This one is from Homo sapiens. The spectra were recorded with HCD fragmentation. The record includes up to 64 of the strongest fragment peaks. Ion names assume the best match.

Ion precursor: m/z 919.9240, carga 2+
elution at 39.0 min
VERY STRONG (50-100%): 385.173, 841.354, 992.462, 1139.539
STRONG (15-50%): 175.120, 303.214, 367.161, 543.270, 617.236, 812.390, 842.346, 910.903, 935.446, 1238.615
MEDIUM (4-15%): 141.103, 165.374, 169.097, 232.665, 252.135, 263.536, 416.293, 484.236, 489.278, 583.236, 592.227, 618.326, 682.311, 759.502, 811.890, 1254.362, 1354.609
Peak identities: y1 175.120, y2 303.214, y4 489.278, y5 618.326, y8 935.446, y9 992.462, y10 1139.539, y11 1238.615, y15(2+) 811.890, b4 385.173, b4-H2O 367.161, b6-H2O 583.236, b7-H2O 682.311, internal PA-CO 141.103, internal PA 169.097, y15(2+) M+1 812.390
Suggested sequence: ESPATDVFGSTEEGEKR - 0.99
Mods: none; Monoisotopic mass: 1837.8330 Da; Mass error: +0.2 ppm; Explained intensity: 68%; Backbone bonds with an ion: 10 of 16; Measured neutral mass: 1837.833 Da; Residues whose order the peaks leave open: E1-S2, P3-A4, T5-D6, S10-E12, G14-E15